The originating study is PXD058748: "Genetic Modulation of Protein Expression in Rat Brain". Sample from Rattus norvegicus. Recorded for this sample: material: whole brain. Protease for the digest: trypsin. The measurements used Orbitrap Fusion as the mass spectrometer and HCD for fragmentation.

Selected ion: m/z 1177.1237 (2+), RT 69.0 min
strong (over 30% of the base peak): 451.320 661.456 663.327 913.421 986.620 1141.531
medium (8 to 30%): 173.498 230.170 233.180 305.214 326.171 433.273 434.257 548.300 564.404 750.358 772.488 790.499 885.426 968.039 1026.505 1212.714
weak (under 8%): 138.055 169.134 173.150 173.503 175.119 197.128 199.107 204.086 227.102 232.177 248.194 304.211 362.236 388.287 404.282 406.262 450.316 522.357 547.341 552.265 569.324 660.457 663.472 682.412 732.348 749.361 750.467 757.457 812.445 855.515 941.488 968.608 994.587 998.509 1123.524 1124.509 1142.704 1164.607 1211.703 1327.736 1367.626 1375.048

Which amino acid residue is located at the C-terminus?
It is lysine (K).

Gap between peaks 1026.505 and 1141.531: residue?
It works out to 115.026, which fits aspartate (D) (residue mass 115.027).

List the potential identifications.
[+304.2071]-QDDSYIDPEPVEPLK[+304.2071] (confidence 0.99)

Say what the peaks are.
- int. PV-CO, 169.134
- int. PV, 197.128
- int. PE-CO, 199.107
- int. PE, 227.102
- whole tag, 305.214
- int. IDP, 326.171
- b1, 433.273
- y1, 451.320
- b2, 548.300
- int. PEPVE, 552.265
- y2, 564.404
- y3, 661.456
- b3, 663.327
- b4-H2O, 732.348
- b4, 750.358
- y4-H2O, 772.488
- y4, 790.499
- a5, 885.426
- b5, 913.421
- y6-H2O, 968.608
- y6, 986.620
- a6, 998.509
- b6, 1026.505
- b7-H2O, 1123.524
- b7-NH3, 1124.509
- b7, 1141.531
- y8, 1212.714
- y9, 1327.736
- b9, 1367.626